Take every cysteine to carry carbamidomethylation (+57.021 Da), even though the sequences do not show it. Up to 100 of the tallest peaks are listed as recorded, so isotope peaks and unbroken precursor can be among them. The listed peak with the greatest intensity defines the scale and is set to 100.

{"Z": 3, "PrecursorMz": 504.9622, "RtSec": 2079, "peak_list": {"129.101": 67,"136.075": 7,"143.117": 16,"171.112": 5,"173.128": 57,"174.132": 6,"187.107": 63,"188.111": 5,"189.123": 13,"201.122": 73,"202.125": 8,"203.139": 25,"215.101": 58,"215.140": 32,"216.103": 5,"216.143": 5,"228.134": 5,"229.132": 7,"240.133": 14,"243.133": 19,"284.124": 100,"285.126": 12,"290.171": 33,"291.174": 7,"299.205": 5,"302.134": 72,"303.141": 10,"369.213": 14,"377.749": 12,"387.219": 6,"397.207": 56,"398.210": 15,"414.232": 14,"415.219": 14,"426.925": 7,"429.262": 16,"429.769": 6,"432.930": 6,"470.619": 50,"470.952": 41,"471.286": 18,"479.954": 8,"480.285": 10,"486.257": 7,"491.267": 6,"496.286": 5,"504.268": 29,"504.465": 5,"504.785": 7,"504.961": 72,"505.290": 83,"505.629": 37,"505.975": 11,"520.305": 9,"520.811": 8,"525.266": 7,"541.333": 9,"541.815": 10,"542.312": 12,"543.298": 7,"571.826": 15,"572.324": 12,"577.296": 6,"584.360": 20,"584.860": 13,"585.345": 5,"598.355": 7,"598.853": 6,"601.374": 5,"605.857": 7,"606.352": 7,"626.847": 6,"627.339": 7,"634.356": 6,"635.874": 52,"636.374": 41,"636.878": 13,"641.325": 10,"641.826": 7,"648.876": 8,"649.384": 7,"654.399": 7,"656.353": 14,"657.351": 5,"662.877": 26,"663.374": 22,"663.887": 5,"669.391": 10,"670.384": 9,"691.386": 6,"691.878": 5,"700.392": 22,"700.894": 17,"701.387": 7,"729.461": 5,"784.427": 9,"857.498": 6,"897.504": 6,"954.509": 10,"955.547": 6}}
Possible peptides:
* LEKGLDGAKKAVGGLG (very strong)
Mods: none; Monoisotopic mass: 1511.8671 Da; Explained intensity: 25%; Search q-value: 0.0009; From protein: Dermcidin (DCD, P81605); Organism: Homo sapiens; Precursor neutral mass: 1511.865 Da; Order taken from the database: G4-L5, G7-A8, K10-V12, L15-G16
Ion assignments: y2-H2O 171.112, y2 189.123, a2 215.140, a2 13C 216.143, y3-H2O 228.134, b2 243.133, y10++ 429.262, precursor+++ 504.961, b5 541.333, y13++ 571.826, y13++ 13C 572.324, y7 601.374, b12++ 605.857, y14++ 635.874, y14++ 13C 636.374, y14++ 13C2 636.878, b6 656.353, b6 13C 657.351, b14++ 662.877, b14++ 13C 663.374, y15-H2O++ 691.386, y15-NH3++ 691.878, y15++ 700.392, y15++ 13C 700.894, y8 729.461, b8 784.427

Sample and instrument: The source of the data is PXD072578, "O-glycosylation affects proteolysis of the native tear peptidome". Material from Homo sapiens was analysed. Sample conditions: material: tear fluid; extract: endogenous peptides (10 kDa filtrate). No protease was used to prepare these peptides. MS instrument: Orbitrap Eclipse | fragmentation: HCD.